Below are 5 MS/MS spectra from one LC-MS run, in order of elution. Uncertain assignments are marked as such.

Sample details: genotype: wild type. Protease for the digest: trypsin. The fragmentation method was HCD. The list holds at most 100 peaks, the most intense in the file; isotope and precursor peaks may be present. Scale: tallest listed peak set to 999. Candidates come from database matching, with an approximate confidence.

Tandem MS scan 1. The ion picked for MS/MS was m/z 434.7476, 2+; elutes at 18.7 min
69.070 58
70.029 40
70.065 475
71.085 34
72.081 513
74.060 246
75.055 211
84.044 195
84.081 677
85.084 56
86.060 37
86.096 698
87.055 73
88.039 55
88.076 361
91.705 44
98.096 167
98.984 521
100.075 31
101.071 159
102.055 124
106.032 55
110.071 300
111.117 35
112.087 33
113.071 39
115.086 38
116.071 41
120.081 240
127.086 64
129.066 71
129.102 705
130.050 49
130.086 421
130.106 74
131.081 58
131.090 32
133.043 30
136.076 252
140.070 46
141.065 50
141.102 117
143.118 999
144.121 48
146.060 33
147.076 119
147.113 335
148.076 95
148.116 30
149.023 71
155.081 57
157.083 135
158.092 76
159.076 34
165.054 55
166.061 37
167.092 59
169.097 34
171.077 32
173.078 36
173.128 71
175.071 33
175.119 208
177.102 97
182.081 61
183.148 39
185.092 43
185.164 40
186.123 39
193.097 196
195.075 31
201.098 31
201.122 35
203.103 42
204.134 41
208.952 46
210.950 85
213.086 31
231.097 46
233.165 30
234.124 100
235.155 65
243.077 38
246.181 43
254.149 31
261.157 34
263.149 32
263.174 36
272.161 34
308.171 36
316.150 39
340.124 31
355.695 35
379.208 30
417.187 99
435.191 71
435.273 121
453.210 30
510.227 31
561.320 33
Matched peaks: -
Proposed sequence: no peptide assigned

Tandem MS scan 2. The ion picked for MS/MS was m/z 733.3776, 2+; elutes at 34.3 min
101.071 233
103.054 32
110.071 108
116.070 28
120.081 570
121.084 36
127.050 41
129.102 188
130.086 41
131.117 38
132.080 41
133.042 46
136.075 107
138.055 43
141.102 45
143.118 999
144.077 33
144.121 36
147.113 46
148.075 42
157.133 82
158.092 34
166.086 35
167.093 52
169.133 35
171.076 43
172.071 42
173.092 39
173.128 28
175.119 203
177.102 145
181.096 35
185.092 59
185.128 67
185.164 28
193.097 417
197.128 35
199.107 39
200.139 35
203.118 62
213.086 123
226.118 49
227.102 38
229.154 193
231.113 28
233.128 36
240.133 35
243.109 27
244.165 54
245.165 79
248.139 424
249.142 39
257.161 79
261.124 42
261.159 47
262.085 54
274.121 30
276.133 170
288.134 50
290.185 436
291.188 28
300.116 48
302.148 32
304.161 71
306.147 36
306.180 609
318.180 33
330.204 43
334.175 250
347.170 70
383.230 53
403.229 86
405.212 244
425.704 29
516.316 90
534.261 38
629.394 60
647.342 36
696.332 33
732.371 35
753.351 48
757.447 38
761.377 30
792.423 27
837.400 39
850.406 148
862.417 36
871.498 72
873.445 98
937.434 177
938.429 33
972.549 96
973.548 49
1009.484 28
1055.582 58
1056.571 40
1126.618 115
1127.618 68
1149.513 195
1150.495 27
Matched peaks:
175.119,y1 +R
304.161,y2 +E
403.229,y3 +V
516.316,y4 +L
629.394,y5 +I
757.447,y6 +Q
871.498,y7 +N
972.549,y8 +T
276.133,b2 +[Carbamidomethyl]-AF
347.170,b3 +A
158.092,y1-NH3
1055.582,y9-CH4SO
1126.618,y10-CH4SO
101.071,a1
248.139,a2
120.081,immonium F
121.084,immonium F M+1
249.142,a2 M+1
973.548,y8 M+1
1127.618,y10-CH4SO M+1
Proposed sequence: [Carbamidomethyl]-AFAM[Oxidation]TNQILVER 70% / something else 30%

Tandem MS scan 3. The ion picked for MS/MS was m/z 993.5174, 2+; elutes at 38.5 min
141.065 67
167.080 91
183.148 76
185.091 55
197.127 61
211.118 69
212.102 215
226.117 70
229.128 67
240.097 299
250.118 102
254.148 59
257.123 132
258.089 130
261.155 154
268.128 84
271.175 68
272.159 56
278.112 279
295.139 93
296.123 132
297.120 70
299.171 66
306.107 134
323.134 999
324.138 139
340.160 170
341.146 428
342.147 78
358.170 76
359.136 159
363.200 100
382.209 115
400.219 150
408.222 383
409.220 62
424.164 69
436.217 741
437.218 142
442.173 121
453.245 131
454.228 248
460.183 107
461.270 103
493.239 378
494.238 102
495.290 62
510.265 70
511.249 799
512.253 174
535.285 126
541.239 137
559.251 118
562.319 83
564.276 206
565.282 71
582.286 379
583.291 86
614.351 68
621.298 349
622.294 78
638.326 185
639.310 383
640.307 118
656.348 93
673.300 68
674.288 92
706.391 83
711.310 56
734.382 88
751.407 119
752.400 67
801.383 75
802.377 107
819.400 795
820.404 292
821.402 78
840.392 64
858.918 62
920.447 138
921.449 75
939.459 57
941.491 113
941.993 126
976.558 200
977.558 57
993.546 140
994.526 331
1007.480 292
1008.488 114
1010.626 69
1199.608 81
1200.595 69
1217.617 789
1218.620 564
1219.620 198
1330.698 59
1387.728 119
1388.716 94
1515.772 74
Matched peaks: -
Proposed sequence: no confident match

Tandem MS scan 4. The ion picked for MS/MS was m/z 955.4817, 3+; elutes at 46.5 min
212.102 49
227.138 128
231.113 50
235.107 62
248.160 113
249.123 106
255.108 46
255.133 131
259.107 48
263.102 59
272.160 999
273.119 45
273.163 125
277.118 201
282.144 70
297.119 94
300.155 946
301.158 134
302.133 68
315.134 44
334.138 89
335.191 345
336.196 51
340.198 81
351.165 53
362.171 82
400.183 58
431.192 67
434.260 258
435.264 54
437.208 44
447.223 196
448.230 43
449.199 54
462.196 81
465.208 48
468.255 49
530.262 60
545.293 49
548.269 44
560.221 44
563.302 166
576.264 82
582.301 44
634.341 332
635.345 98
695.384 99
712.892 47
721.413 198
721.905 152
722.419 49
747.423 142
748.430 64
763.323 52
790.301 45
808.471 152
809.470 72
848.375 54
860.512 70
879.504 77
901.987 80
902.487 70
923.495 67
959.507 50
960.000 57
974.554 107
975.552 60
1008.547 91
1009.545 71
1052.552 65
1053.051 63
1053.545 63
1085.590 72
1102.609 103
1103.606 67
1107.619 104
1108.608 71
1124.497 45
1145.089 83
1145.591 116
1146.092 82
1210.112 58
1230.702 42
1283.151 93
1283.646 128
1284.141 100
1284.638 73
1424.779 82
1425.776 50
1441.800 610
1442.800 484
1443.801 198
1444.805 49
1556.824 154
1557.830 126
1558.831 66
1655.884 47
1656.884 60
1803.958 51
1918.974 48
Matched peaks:
248.160,y2 +TK
335.191,y3 +S
434.260,y4 +V
563.302,y5 +E
634.341,y6 +A
747.423,y7 +I
860.512,y8 +L
974.554,y9 +N
1102.609,y10 +Q
1230.702,y11 +K
1441.800,y13 +PN
1556.824,y14 +D
1655.884,y15 +V
901.987,y16++ +F
959.507,y17++ +D
1052.552,y19++ +SV
1145.089,y21++ +GQ
1283.151,y23++ +FE
300.155,b2 +[Carbamidomethyl]-IE
447.223,b3 +F
576.264,b4 +E
848.375,b7 +GQS
545.293,y5-H2O
1085.590,y10-NH3
1424.779,y13-NH3
712.892,y13-NH3++
282.144,b2-H2O
272.160,a2
548.269,a4
212.102,internal PN
235.107,internal DF-CO
249.123,internal EF-CO
255.108,internal GQS-H2O
259.107,internal EF-H2O
263.102,internal DF
273.119,internal GQS
277.118,internal EF
302.133,internal SVD
334.138,internal FEG
340.198,internal PNK
362.171,internal VDF
449.199,internal SVDF
462.196,internal FEGQ
468.255,internal PNKQ
582.301,internal PNKQN
695.384,internal PNKQNL
273.163,a2 M+1
301.158,b2 M+1
336.196,y3 M+1
435.264,y4 M+1
448.230,b3 M+1
635.345,y6 M+1
748.430,y7 M+1
902.487,y16++ M+1
975.552,y9 M+1
1053.051,y19++ M+1
1053.545,y19++ M+2
1103.606,y10 M+1
1145.591,y21++ M+1
1146.092,y21++ M+2
1283.646,y23++ M+1
1284.141,y23++ M+2
1284.638,y23++ M+3
1425.776,y13-NH3 M+1
1442.800,y13 M+1
1443.801,y13 M+2
1444.805,y13 M+3
1557.830,y14 M+1
1558.831,y14 M+2
1656.884,y15 M+1
Proposed sequence: [Carbamidomethyl]-IEFEGQSVDFVDPNKQNLIAEVSTK 70% / something else 30%

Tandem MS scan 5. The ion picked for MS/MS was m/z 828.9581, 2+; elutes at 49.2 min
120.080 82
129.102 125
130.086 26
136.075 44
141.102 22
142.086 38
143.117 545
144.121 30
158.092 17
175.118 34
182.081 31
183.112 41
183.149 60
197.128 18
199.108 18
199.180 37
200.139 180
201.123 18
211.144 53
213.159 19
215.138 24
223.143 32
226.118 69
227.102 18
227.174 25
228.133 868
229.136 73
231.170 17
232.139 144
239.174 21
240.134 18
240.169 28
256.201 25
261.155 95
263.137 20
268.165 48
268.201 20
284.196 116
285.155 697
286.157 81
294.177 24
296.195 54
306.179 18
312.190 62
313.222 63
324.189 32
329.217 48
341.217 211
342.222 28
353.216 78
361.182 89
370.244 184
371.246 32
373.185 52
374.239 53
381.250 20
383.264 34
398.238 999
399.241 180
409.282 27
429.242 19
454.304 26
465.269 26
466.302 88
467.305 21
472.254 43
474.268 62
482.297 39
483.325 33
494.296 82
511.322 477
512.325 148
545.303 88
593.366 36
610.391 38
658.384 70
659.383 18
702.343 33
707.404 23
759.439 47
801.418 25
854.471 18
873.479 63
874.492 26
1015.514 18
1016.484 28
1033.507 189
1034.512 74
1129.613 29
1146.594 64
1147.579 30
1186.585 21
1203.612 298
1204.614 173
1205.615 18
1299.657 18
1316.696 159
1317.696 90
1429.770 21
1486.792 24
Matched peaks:
175.118,y1 +R
232.139,y2 +G
361.182,y3 +E
474.268,y4 +I
545.303,y5 +A
658.384,y6 +L
759.439,y7 +T
873.479,y8 +N
1033.507,y9 +C[Carbamidomethyl]
1146.594,y10 +L
1203.612,y11 +G
1316.696,y12 +L
1429.770,y13 +I
1486.792,y14 +G
228.133,b2 +[Carbamidomethyl]-LG
341.217,b3 +I
454.304,b4 +L
511.322,b5 +G
158.092,y1-NH3
1016.484,y9-NH3
1186.585,y11-NH3
1299.657,y12-NH3
143.117,a1
200.139,a2
313.222,a3
483.325,a5
197.128,internal TL-H2O
199.180,internal IL-CO
215.138,internal TL
227.174,internal IL
284.196,internal GIL
144.121,a1 M+1
229.136,b2 M+1
342.222,b3 M+1
512.325,b5 M+1
659.383,y6 M+1
1034.512,y9 M+1
1204.614,y11 M+1
1205.615,y11 M+2
1317.696,y12 M+1
Proposed sequence: [Carbamidomethyl]-LGILGLC[Carbamidomethyl]NTLAIEGR 85% / something else 15%